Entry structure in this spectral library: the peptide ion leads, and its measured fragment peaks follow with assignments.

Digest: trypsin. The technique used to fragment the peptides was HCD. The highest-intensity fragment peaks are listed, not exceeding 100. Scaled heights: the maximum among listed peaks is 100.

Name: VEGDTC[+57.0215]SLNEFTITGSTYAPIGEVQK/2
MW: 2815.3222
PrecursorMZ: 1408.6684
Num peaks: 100
156.52 13
156.58 22
156.63 12
159.08 3 internal TG
168.07 27
183.15 14 internal PI-CO
186.08 15
187.07 3 internal EG
201.12 7 a2
204.09 74
211.14 9 internal PI
215.14 3 internal TI
227.74 66
227.75 37
228.13 7 internal LN
229.12 9 b2
244.09 5 internal NE
257.16 8 y2-H2O
258.14 15 a3
262.09 5 internal TC[+57.0215]
268.17 7 internal PIG
274.09 20
275.17 9 y2
286.14 9 b3
292.10 5
302.10 3 internal EGD
331.11 3
339.20 3 internal APIG
343.14 5
355.16 3
366.14 36
369.21 4
374.24 16 y3
385.13 4
397.21 23 internal PIGE
401.17 5 b4
404.20 5
468.24 6
468.28 4
474.20 3
496.23 3
496.27 13 internal PIGEV
502.21 4 b5
503.28 6 y4
512.19 3
513.30 4
543.27 4 y5-NH3
560.30 31 y5
624.34 5 internal PIGEVQ
644.23 3 b6-H2O
657.23 7
659.25 3
662.24 5 b6
673.39 3 y6
705.29 3
731.26 6 b7-H2O
749.28 4 b7
752.43 5 y7-H2O
753.42 3 y7-NH3
770.44 100 y7
841.48 36 y8
844.36 3 b8-H2O
862.36 8 b8
976.40 7 b9
1004.54 8 y9
1087.43 5 b10-H2O
1105.45 10 b10
1105.58 13 y10
1192.62 6 y11
1208.59 6 y22(2+)
1249.64 27 y12
1252.52 8 b11
1293.78 3
1294.62 4 y24(2+)
1295.11 8 y24(2+) M+1
1318.52 3
1335.56 3 b12-H2O
1336.53 3 b12-NH3
1350.69 51 y13
1353.57 6 b12
1387.68 3
1391.16 5
1399.66 7 parent-H2O(2+)
1431.62 3
1448.64 9 b13-H2O
1463.77 15 y14
1465.80 3
1466.64 14 b13
1504.24 3
1561.78 3
1564.81 23 y15
1567.69 7 b14
1604.25 3
1605.26 10
1711.91 16
1712.89 10
1840.95 8
1954.97 10 y18
1957.00 5
1975.86 4 b18
Chance of being right: 99%

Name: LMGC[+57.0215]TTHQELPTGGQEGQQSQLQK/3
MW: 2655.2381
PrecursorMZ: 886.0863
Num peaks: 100
168.07 12
169.06 6
169.13 50
171.11 15 internal PT-CO
186.08 11
186.09 14 internal GQ
199.11 9 internal PT
204.09 30
216.10 13 internal QS
217.14 43 a2
227.73 34
227.75 27
238.12 6
240.13 5
242.15 7 internal QL
243.11 6 internal GGQ
245.13 12 b2
257.16 12 y2-H2O
258.11 7 internal QE
258.15 17 y2-NH3
266.12 6 internal HQ
274.09 7
275.17 28 y2
297.12 11 internal GQE-H2O
302.15 5 b3
309.12 5
313.15 6 internal PTGG
315.13 5 internal GQE
327.13 5
329.18 5 internal SQL
330.18 8
344.16 6 internal QQS
366.14 12
388.26 23 y3
395.17 7 internal HQE
425.18 6
441.21 14 internal PTGGQ
512.21 7
516.31 11 y4
529.22 6
529.72 9 b9(2+)
557.21 5
570.25 13 internal PTGGQE
572.27 4
574.24 5
586.26 9 b10(2+)
587.30 6 y10(2+)
603.35 36 y5
615.81 6 y11(2+)
635.29 4
644.32 13 y12(2+)
685.26 4
685.81 8
714.39 5
731.40 19 y6
734.36 11 y14-H2O(2+)
742.34 6 b14(2+)
743.37 96 y14(2+)
799.91 9 y15(2+)
801.33 10 b7
806.37 12 b15(2+)
814.31 15
818.37 6
859.46 8 y7
870.89 26 b16(2+)
875.07 5
880.08 27 parent-H2O(3+)
880.41 49 parent-NH3(3+)
883.39 6
899.90 5
916.48 48 y8
927.40 19
929.40 14 b8
945.35 6
963.43 6 b18(2+)
1027.47 8
1030.45 5 a9
1031.45 6 a9 M+1
1045.53 30 y9
1058.44 50 b9
1070.98 5 b20(2+)
1071.47 8 b20(2+) M+1
1098.52 4
1125.51 4
1135.00 5 b21(2+)
1143.53 9 a10
1153.51 4 b10-H2O
1171.52 100 b10
1191.54 10 b22(2+)
1198.58 9
1206.57 19 y22(2+)
1230.60 9 y11
1255.57 11 b23(2+)
1287.62 18 y12
1369.63 9 b12
1388.68 8 y13
1426.65 5 b13
1468.71 4 y14-NH3
1483.67 6 b14
1485.73 20 y14
Chance of being right: 99%